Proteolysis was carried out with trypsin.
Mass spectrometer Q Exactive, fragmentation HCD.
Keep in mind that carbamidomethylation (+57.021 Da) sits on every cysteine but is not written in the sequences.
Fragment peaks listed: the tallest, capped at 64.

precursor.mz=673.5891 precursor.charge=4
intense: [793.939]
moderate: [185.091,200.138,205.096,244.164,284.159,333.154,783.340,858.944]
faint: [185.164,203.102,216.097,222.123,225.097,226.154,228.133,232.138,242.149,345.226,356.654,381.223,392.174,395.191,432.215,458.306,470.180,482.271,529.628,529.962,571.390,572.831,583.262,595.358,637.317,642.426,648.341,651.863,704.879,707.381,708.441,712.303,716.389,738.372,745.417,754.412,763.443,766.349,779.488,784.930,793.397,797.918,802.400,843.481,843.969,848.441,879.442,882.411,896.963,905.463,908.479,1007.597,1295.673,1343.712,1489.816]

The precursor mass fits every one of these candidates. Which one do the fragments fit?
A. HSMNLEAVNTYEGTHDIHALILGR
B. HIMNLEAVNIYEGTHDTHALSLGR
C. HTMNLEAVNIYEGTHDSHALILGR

A, HSMNLEAVNTYEGTHDIHALILGR.

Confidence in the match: 99%
Annotated peaks: 783.340 = b7, 712.303 = b6, 651.863 = y12++, 642.426 = y6, 797.918 = y14++, 583.262 = b5, 779.488 = y7, 716.389 = y13++, 905.463 = y16++, 470.180 = b4, 707.381 = y13-H2O++, 848.441 = y15++, 345.226 = y3, 458.306 = y4, 572.831 = y10++, 571.390 = y5, 392.174 = b7++, 356.654 = b6++, 1007.597 = y9, 882.411 = b8, 225.097 = b2, 232.138 = y2
Apparently also in the isolation window: GFQVPPAELEELLLTHPK (3+, m/z 673.37): 205.096 = b2, 244.164 = y2, 333.154 = b3, 381.223 = y3, 482.271 = y4, 708.441 = y6, 1489.816 = y13